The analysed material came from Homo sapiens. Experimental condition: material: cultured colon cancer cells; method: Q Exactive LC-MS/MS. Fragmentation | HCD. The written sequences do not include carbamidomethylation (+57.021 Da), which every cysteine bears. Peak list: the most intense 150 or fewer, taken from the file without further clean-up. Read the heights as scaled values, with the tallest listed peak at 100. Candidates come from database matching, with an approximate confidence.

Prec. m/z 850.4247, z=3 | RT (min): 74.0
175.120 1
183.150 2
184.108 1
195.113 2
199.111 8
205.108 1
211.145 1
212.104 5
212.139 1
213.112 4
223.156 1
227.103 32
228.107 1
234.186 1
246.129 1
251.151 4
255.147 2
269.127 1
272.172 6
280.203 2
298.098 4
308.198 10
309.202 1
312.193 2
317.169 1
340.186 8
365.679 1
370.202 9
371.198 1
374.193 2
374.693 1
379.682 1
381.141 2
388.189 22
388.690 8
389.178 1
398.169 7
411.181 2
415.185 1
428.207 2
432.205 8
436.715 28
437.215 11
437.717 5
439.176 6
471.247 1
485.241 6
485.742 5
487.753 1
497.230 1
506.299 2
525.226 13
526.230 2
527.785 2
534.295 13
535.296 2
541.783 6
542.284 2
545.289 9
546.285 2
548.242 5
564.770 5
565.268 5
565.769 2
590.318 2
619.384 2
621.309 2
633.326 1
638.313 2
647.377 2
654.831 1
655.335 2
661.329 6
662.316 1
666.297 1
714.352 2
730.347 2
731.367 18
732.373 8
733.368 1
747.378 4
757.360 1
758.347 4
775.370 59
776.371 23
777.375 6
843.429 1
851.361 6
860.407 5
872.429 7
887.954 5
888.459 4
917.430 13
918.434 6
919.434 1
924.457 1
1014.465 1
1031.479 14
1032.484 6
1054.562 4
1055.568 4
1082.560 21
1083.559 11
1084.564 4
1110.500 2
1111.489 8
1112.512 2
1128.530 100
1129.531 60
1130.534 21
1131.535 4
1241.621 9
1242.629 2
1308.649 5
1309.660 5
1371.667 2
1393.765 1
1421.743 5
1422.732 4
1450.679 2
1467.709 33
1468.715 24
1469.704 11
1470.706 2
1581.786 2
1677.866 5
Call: HLHCLNPPLPEIPNGEWLCPR (confidence 50%); or HIHCLNPPLPEIPNGEWLCPR (confidence 50%)
Marked peaks for the first candidate:
- y1, 175.120
- internal-PL-28, 183.150
- internal-NP-28, 184.108
- internal-PP, 195.113
- internal-PL, 211.145
- internal-NP, 212.104
- a2, 223.156
- internal-PE, 227.103
- internal-PE+i, 228.107
- b2, 251.151
- y2-17, 255.147
- internal-PNG, 269.127
- y2, 272.172
- internal-HC, 298.098
- internal-PPL, 308.198
- internal-PPL+i, 309.202
- internal-LPE, 340.186
- b3-18, 370.202
- b6(2+), 388.189
- b6(2+)+i, 388.690
- internal-PNGE, 398.169
- internal-LHC, 411.181
- b7-17(2+), 428.207
- y3, 432.205
- b7(2+), 436.715
- b7(2+)+i, 437.215
- b7(2+)+2i, 437.717
- b8(2+), 485.241
- b8(2+)+i, 485.742
- internal-HCLN, 525.226
- internal-HCLN+i, 526.230
- internal-PPLPE, 534.295
- internal-PPLPE+i, 535.296
- b9(2+), 541.783
- b9(2+)+i, 542.284
- y4, 545.289
- b4, 548.242
- y9(2+), 564.770
- y9(2+)+i, 565.268
- y9(2+)+2i, 565.769
- y10(2+), 621.309
- internal-PPLPEI, 647.377
- b11(2+), 654.831
- b11(2+)+i, 655.335
- b5, 661.329
- y5, 731.367
- y5+i, 732.373
- a6, 747.378
- b6-18, 757.360
- b6-17, 758.347
- b6, 775.370
- b6+i, 776.371
- b6+2i, 777.375
- y6, 860.407
- b7, 872.429
- y15(2+), 887.954
- y15(2+)+i, 888.459
- y7, 917.430
- y7+i, 918.434
- y7+2i, 919.434
- y8, 1031.479
- y8+i, 1032.484
- a9, 1054.562
- a9+i, 1055.568
- b9, 1082.560
- b9+i, 1083.559
- b9+2i, 1084.564
- y9, 1128.530
- y9+i, 1129.531
- y9+2i, 1130.534
- y9+3i, 1131.535
- y10, 1241.621
- y10+i, 1242.629
- b11, 1308.649
- b11+i, 1309.660
- b12, 1421.743
- y12-17, 1450.679
- y12, 1467.709
- y12+i, 1468.715
- y14, 1677.866